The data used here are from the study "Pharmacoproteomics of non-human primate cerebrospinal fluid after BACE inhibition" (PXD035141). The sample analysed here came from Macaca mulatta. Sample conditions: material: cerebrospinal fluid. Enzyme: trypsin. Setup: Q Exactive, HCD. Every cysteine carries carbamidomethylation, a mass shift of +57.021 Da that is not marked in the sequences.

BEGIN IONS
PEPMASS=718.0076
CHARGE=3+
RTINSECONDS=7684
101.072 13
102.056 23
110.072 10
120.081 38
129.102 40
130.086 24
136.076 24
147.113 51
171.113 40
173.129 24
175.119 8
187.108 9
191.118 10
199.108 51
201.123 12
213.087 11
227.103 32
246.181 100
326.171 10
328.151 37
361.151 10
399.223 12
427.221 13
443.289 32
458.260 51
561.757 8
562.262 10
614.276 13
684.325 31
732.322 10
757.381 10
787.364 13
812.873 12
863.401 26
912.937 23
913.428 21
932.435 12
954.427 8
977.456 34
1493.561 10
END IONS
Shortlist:
#1 TPEVTCVVVDVSQEEPDVK with a sodium ion in place of a proton (+21.982 Da) (unlocalised): 40%
#2 none of these: 60%
Measured neutral mass: 2151.001 Da
Interpreted peaks: imm. Q (101.072) | imm. E (102.056) | y1-H2O (129.102) | y1-NH3 (130.086) | y1 (147.113) | a2 (171.113) | internal VT-CO (173.129) | internal VS (187.108) | b2 (199.108) | internal VT (201.123) | internal PD (213.087) | internal PE (227.103) | y2 (246.181) | internal PEV (326.171) | b3 (328.151) | internal VTC (361.151) | a4 (399.223) | b4 (427.221) | y4 (458.260) | y18+++ (684.325) | b7 (787.364) | y14++ (812.873) | y15++ (863.401) | y16++ (912.937) | y8-H2O (913.428) | y17++ (977.456)